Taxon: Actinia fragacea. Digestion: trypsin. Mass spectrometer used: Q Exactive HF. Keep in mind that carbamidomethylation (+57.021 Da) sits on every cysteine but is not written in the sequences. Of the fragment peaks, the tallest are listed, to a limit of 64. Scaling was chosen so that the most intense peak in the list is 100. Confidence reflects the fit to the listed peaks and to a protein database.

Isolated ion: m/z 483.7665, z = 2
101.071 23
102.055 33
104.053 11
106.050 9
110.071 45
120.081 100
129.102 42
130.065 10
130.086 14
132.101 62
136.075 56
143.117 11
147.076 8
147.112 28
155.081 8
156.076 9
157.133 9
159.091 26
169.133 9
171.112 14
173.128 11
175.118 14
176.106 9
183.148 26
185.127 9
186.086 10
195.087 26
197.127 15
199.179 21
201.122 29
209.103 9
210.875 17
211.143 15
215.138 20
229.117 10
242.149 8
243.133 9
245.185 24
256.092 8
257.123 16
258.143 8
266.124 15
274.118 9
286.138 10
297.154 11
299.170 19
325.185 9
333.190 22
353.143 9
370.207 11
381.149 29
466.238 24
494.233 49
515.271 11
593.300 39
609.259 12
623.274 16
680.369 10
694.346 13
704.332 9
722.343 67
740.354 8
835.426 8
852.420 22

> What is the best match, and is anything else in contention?
GHADIVELL 0.99

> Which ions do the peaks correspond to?
y1 = 132.10, y2 = 245.19, b2 = 195.09, b3 = 266.12, b4 = 381.15, b5 = 494.23, b6 = 593.30, b6 2+ = 297.15, b7 = 722.34, b8 = 835.43, b7-H2O = 704.33, a5 = 466.24, a7 = 694.35, E immonium = 102.06, H immonium = 110.07